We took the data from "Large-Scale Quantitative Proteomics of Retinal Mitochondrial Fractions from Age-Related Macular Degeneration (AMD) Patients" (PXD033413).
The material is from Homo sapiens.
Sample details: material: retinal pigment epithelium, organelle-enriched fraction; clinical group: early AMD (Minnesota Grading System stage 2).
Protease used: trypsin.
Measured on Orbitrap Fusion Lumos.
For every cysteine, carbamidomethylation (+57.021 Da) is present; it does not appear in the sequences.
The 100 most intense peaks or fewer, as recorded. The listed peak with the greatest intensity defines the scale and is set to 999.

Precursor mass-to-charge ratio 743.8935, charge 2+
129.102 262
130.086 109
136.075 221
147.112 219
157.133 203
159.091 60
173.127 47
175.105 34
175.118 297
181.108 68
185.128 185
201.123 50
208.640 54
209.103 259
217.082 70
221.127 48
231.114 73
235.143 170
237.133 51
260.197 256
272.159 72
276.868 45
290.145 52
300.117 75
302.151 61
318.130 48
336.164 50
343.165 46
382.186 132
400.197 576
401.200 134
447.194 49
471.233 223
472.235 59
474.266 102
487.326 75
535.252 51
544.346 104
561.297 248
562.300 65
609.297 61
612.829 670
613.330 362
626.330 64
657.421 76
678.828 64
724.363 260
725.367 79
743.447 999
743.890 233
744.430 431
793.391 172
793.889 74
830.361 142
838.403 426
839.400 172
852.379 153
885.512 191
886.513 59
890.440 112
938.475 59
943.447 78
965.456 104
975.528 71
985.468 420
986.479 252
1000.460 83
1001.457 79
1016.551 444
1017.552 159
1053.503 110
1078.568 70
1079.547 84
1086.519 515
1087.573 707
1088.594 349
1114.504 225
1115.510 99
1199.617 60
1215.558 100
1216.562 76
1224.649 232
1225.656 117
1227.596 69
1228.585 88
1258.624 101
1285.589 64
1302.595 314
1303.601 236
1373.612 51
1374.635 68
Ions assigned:
147.112  y_1 +K
260.197  y_2 +L
487.326  y_4 +NI
544.346  y_5 +G
657.421  y_6 +L
885.512  y_8 +NN
1016.551  y_9 +M
1087.573  y_10 +A
1224.649  y_11 +H
612.829  y_11++
400.197  b_3 +YVH
471.233  b_4 +A
830.361  b_7 +MNN
943.447  b_8 +L
1000.460  b_9 +G
1114.504  b_10 +N
1227.596  b_11 +I
129.102  y_1-H2O
130.086  y_1-NH3
382.186  b_3-H2O
235.143  a_2
1086.519  a_10
743.890  precursor++
181.108  int. HA-CO
209.103  int. HA
237.133  int. VH
136.075  imm Y
401.200  b_3 isotope
472.235  b_4 isotope
613.330  y_11++ isotope
886.513  y_8 isotope
1001.457  b_9 isotope
1017.552  y_9 isotope
1115.510  b_10 isotope
1225.656  y_11 isotope
Interpretation: YVHAMNNLGNILK [99%]
Chemical formula: C66H107N19O18S | Error: -2.5 ppm | Matched intensity: 49% | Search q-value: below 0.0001 | From protein: Protein O-mannosyl-transferase TMTC4 (TMTC4, Q5T4D3) | Observed mass: 1485.772 Da | Residues the ladder does not order: Y1-V2